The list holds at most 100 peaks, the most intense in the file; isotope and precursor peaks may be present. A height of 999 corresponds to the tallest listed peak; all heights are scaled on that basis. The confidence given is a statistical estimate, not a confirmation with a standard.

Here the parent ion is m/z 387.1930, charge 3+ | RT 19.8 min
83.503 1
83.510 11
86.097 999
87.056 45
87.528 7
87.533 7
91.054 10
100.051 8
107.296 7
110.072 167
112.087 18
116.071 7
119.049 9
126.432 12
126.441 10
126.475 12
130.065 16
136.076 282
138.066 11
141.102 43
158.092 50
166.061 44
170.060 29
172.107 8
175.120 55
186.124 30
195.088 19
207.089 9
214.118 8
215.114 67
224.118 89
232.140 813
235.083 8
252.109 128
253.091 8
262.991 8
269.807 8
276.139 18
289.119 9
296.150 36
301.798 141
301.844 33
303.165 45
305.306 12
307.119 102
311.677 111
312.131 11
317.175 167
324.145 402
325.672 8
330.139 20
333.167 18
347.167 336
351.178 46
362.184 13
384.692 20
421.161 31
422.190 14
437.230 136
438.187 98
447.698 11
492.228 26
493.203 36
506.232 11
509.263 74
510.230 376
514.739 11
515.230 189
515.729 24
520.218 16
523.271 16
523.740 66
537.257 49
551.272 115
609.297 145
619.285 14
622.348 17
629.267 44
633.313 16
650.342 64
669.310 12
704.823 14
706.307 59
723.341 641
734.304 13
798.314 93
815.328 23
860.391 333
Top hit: IWHNVYDGR
Estimated confidence: very strong, 99%
Mods: none
Theoretical neutral mass: 1158.5570 Da
Mass error: +0.1 ppm
Bonds covered: 8 of 8
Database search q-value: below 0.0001
Source protein: Nitronate monooxygenase domain-containing protein (SMACR_06122, A0A8S8ZWE9)
Measured neutral mass: 1158.557 Da
Marked peaks:
| m/z | ion |
|---|---|
| 86.097 | imm(L/I) |
| 87.056 | imm(N) |
| 110.072 | imm(H) |
| 112.087 | imm(R-NH3) |
| 136.076 | imm(Y) |
| 158.092 | y1-NH3 |
| 175.120 | y1 |
| 186.124 | int(NV-CO) |
| 214.118 | int(NV) |
| 215.114 | y2-NH3 |
| 232.140 | y2 |
| 252.109 | int(HN) |
| 276.139 | b4 2+ |
| 296.150 | y5-H2O 2+ |
| 324.145 | int(WH) |
| 325.672 | b5 2+ |
| 330.139 | y3-NH3 |
| 347.167 | y3 |
| 351.178 | int(HNV) |
| 422.190 | y7-NH3 2+ |
| 437.230 | b3 |
| 438.187 | int(WHN) |
| 493.203 | y4-NH3 |
| 510.230 | y4 |
| 514.739 | y8-H2O 2+ |
| 515.230 | y8-NH3 2+ |
| 515.729 | y8-NH3 2+ 13C |
| 523.740 | y8 2+ |
| 537.257 | int(WHNV) |
| 551.272 | b4 |
| 609.297 | y5 |
| 622.348 | a5 |
| 633.313 | b5-NH3 |
| 650.342 | b5 |
| 706.307 | y6-NH3 |
| 723.341 | y6 |
| 860.391 | y7 |

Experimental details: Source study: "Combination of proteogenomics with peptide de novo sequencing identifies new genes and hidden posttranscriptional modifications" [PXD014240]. organism=Sordaria macrospora. Protease: trypsin.